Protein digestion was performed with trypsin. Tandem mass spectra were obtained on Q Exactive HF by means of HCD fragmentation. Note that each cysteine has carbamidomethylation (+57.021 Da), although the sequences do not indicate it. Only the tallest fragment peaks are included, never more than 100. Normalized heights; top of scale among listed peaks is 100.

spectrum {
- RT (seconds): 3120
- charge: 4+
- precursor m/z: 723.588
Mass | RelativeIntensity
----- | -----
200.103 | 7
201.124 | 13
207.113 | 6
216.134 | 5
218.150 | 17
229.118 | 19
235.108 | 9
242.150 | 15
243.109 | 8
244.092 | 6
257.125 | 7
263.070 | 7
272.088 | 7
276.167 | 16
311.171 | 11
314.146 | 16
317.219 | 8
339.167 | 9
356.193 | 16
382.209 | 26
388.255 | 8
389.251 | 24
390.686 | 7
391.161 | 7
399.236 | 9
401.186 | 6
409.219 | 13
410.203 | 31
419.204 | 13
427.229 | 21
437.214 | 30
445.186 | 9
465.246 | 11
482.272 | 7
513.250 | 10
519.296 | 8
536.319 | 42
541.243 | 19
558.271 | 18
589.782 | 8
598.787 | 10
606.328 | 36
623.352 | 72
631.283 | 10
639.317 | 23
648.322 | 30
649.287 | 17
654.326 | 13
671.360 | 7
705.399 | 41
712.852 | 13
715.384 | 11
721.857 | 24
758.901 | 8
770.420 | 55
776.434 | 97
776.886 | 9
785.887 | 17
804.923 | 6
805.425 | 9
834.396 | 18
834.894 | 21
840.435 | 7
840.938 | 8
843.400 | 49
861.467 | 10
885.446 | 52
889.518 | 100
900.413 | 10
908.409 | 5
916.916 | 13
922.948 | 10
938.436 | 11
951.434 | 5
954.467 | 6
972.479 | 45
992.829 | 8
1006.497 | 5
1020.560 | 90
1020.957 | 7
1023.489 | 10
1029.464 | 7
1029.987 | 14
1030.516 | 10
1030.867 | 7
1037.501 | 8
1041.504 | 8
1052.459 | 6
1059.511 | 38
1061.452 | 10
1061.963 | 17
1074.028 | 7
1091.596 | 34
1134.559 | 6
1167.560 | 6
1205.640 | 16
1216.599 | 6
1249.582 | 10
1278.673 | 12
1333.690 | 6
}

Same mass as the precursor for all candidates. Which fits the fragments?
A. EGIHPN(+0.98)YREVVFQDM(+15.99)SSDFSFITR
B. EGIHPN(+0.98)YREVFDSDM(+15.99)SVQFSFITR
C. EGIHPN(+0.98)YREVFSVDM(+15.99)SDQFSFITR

The answer is A, EGIHPN(+0.98)YREVVFQDM(+15.99)SSDFSFITR. Looking at matched b and y ions, we get 15 for A, 9 for B and 9 for C.

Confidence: 98%
Identified fragments:
623.352,y5
770.420,y6
885.446,y7
843.400,b14(2+)
972.479,y8
536.319,y4
1059.511,y9
606.328,y5-NH3
437.214,b4
648.322,b11(2+)
721.857,b12(2+)
389.251,y3
639.317,b11-H2O(2+)
834.894,b14-NH3(2+)
229.118,int EV
834.396,b14-H2O(2+)
785.887,b13(2+)
276.167,y2
712.852,b12-H2O(2+)
916.916,b15(2+)
201.124,int EV-CO
409.219,a4
419.204,b4-H2O
598.787,b10(2+)
631.283,b6-H2O
235.108,int FS
776.886,b13-H2O(2+)
1041.504,y9-H2O
589.782,b10-H2O(2+)
519.296,y4-NH3
263.070,int DM(+15.99)
391.161,int FQD
244.092,int QD
1052.459,b18-H2O(2+)
954.467,y8-H2O
207.113,int FS-CO
951.434,b8-NH3
908.409,b15-NH3(2+)